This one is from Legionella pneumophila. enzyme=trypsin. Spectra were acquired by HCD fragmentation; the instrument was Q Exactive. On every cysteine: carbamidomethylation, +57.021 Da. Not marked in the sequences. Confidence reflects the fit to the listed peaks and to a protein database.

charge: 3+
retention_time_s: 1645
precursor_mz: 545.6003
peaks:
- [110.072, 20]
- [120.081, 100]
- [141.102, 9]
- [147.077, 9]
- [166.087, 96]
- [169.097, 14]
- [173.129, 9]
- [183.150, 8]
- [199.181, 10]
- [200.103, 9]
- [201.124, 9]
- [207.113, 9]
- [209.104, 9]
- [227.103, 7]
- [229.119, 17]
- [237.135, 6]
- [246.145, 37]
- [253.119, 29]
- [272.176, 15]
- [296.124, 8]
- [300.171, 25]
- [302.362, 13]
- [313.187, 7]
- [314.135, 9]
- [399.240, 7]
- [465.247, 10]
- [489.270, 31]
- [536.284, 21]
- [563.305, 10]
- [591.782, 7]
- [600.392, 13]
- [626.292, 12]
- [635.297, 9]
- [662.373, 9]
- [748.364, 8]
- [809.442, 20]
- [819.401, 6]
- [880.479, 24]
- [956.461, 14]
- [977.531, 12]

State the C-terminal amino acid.
Phenylalanine, written F.

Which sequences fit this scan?
VEVHAPDAHPESISF [99%]

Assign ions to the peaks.
y1 166.087; y2 253.119; b2 229.119; b4 465.247; b5 536.284; b7 748.364; b8 819.401; b9 956.461; b11++ 591.782; b12++ 635.297; b12-H2O++ 626.292; a2 201.124; internal-AP-CO 141.102; internal-AP 169.097; internal-HA 209.104; internal-PE 227.103; internal-VH 237.135; internal-PES-H2O 296.124; internal-PES 314.135; imm. H 110.072; imm. F 120.081

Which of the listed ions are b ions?
b2, b4, b5, b7, b8, b9, b11 and b12.

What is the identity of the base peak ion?
At m/z 120.081: imm. F, corresponding to the immonium ion of phenylalanine.

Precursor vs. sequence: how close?
From the calculated m/z, 545.5985, an error of +3.3 ppm follows.